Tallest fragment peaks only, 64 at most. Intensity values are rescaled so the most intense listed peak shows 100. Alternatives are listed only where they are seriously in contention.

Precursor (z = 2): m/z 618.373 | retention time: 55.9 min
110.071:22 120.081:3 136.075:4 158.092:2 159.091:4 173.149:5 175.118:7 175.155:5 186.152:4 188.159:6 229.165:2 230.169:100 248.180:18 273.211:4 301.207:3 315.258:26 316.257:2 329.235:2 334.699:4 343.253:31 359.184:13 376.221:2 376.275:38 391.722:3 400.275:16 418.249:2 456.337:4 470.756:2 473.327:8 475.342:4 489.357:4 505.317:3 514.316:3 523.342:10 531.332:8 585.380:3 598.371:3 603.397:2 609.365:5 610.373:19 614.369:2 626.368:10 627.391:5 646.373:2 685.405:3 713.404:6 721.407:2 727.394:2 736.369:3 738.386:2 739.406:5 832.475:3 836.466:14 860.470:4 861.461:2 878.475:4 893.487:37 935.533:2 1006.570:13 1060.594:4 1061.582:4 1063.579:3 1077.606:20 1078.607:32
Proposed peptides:
#1 [TMT6plex]-LGPESFK[TMT6plex] 99%
PTMs: a TMT 6/10/11-plex tag on the N-terminus and a TMT 6/10/11-plex tag on K7
Chemical formula: C52[13C]8H96N10[15N]2O15
Theoretical neutral mass: 1234.7327 Da
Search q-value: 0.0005
Interpreted peaks:
376.275 y1
523.342 y2
610.373 y3
836.466 y5
893.487 y6
343.253 b1
400.275 b2
626.368 b4
713.404 b5
860.470 b6
721.407 y4-H2O
315.258 a1
598.371 a4
685.405 a5
832.475 a6
609.365 prec-H2O++
120.081 Imm-F
230.169 intact tag

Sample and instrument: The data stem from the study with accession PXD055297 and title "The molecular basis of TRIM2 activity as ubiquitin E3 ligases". The study covers Homo sapiens and Mus musculus. The study identifies ubiquitination substrates of the E3 ligase TRIM2 with ubiquitin-specific proximity labelling and TMT proteomics in transfected HEK293-T cells, maps TMEM106B ubiquitination sites and interactors, and profiles the full proteome of wild type versus TRIM2/TRIM3 double knockout mouse stem cell-derived neurons. Sample details: method: TMT isobaric labelling, high pH reversed-phase fractionation, nanoLC-MS/MS DDA; fraction: fraction 3. Proteins were digested with trypsin. MS2 fragmentation method: HCD.